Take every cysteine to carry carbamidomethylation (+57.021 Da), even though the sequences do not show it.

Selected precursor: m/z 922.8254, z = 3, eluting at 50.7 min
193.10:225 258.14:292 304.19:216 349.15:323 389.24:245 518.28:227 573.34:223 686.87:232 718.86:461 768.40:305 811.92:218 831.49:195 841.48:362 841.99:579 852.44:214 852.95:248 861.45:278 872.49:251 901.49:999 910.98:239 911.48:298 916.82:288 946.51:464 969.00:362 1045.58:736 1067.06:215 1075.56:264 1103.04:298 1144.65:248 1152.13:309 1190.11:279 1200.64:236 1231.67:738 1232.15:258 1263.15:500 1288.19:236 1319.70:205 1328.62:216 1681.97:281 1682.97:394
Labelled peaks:
389.24  y_3 +LEK
518.28  y_4 +E
831.49  y_7 +LTV
946.51  y_8 +D
1045.58  y_9 +V
1144.65  y_10 +V
1231.67  y_11 +S
1263.15  y_23²⁺
1319.70  y_24²⁺ +L
718.86  b_13²⁺
768.40  b_14²⁺ +V
811.92  b_15²⁺ +S
861.45  b_16²⁺ +V
910.98  b_17²⁺ +V
1075.56  b_20²⁺ +DLT
258.14  y_2-H2O
852.44  b_16-H2O²⁺
852.95  b_16-NH3²⁺
901.49  precursor-CH4SO³⁺
916.82  precursor-H2O³⁺
911.48  b_17²⁺+i
Putative IDs:
1. KLTGM(+15.99)SFRVPTSDVSVVDLTVELEK (99%)
Formula: C121H204N30O41S
Monoisotopic mass: 2765.4521 Da
Mass error: +0.8 ppm
Protein: Glyceraldehyde-3-phosphate dehydrogenase (gapA, Q0K700)
Location: 226-250

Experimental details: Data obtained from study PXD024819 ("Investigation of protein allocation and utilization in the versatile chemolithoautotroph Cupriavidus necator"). The sample was prepared from Cupriavidus necator H16. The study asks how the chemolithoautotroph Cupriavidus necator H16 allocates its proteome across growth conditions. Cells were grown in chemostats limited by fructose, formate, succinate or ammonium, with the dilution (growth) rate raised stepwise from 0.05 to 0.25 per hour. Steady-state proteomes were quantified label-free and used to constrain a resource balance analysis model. Recorded for this sample: strain: H16 (DSM 428); genome: GCA_000009285.2; material: whole cells; setting: chemostat steady state; medium: minimal medium, ammonium limitation (fructose carbon source); dilution rate: 0.20 per hour. Protease for the digest: trypsin. Acquisition: HCD on Q Exactive HF.